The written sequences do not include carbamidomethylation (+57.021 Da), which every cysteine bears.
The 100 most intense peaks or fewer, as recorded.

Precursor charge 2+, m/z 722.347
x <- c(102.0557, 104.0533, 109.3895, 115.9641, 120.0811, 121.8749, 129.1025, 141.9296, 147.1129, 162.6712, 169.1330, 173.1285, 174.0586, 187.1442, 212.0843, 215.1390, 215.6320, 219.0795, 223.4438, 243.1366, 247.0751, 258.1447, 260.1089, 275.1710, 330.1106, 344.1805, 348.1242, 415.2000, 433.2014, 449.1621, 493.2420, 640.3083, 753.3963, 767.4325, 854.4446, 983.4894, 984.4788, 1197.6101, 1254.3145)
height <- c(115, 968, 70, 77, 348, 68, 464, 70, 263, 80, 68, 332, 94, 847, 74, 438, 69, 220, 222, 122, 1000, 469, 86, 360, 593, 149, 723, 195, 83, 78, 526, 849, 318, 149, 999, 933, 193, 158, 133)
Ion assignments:
y1	147.1129
y2	275.1710
y4	493.2420
y5	640.3083
y6	753.3963
y7	854.4446
y8	983.4894
y10	1197.6101
b2	247.0751
b3	348.1242
y1-H2O	129.1025
y2-NH3	258.1447
b3-H2O	330.1106
a2	219.0795
int(TL-CO)	187.1442
int(TL)	215.1390
int(MQ)	260.1089
int(TLE)	344.1805
Imm-E	102.0557
Imm-M	104.0533
Imm-F	120.0811
Peptide matches:
* MDTLETIFSMQK 99%
Matched intensity: 83% | Bond coverage: 9 of 11 | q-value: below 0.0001 | Taxon: Nitrososphaera viennensis | Neutral mass: 1442.679 Da | Residues whose order the peaks leave open: M1-D2, S9-M10

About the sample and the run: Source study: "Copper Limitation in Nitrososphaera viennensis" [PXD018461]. Source species: Nitrososphaera viennensis EN76. The sample: strain: EN76; material: cells; treatment: copper limitation (TETA chelator); time: 13 days; extract: TRIzol protein extract. Peptides were produced with trypsin as the protease. The data come from Q Exactive Plus. Processing: isotope clusters collapsed and converted to charge 1; other peaks left as measured.